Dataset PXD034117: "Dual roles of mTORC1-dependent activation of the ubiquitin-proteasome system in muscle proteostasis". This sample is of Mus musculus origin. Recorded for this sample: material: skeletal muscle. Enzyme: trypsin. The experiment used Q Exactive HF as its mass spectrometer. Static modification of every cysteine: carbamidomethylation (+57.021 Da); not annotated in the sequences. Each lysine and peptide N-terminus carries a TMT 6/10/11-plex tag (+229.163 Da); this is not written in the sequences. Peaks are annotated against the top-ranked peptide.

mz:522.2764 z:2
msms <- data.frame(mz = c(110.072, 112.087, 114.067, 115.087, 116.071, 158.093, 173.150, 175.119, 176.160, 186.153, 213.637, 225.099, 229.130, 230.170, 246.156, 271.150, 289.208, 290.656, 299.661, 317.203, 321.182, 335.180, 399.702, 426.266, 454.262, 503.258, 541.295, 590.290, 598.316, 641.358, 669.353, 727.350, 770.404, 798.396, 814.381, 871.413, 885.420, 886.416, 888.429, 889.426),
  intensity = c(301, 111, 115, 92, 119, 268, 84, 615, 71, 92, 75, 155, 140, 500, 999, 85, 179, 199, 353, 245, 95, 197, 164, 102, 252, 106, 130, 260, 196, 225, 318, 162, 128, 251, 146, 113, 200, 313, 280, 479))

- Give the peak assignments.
  y1 +R (175.119), y2 +A (246.156), y5 +GAE (503.258), y6 +S (590.290), y7 +H (727.350), b1 +S (317.203), b2 +H (454.262), b3 +S (541.295), b4 +G (598.316), b4++ (299.661), b5 +A (669.353), b5++ (335.180), b6 +E (798.396), b6++ (399.702), y1-NH3 (158.093), y2-NH3 (229.130), b4-H2O++ (290.656), a1 (289.208), a2 (426.266), a5 (641.358), a6 (770.404), int HS (225.099), immonium H (110.072), immonium R-NH3 (112.087), cleaved tag (230.170)

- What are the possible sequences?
  SHSGAEAR (confident)

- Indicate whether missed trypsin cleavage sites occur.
  It has none.

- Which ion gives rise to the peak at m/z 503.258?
  Identity of m/z 503.258: y5 - the last 5 residues (GAEAR), charge 1+.